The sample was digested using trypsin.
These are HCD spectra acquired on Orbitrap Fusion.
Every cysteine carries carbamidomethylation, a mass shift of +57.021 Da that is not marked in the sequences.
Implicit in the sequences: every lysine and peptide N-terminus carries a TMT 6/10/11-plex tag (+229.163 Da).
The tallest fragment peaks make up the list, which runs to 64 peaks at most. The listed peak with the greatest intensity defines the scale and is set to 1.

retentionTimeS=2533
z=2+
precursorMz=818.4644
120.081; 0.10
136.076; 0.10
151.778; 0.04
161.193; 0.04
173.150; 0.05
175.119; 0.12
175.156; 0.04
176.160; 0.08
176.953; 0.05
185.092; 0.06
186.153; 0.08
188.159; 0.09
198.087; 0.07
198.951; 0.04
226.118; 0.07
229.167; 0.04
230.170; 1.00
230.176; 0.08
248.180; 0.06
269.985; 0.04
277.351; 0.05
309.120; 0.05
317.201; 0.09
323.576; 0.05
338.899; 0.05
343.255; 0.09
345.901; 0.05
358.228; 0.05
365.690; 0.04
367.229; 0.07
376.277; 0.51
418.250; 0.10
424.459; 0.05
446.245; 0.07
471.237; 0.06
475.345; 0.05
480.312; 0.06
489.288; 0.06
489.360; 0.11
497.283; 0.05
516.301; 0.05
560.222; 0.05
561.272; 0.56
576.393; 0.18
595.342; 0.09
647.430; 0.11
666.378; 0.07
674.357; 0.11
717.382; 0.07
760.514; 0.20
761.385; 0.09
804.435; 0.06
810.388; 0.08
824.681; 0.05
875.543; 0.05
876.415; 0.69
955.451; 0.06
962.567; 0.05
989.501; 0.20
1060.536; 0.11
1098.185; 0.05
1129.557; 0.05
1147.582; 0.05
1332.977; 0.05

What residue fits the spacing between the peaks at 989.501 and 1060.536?
Measured gap 71.035 versus residue mass 71.037: a match to alanine (A).

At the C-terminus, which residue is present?
Lysine [K].

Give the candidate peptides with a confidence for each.
SEDLSDIASLK
How sure: 0.99

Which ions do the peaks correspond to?
230.170 -> cleaved tag, 317.201 -> b1, 376.277 -> y1, 418.250 -> a2, 446.245 -> b2, 489.360 -> y2, 561.272 -> b3, 576.393 -> y3, 647.430 -> y4, 674.357 -> b4, 760.514 -> y5, 761.385 -> b5, 875.543 -> y6, 876.415 -> b6, 962.567 -> y7, 989.501 -> b7, 1060.536 -> b8, 1129.557 -> b9-H2O

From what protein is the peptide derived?
Ganglioside-induced differentiation-associated-protein 2 (Gdap2, Q66H63), residues 328 to 338.

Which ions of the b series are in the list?
b1, b2, b3, b4, b5, b6, b7 and b8.

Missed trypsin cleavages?
No site was missed.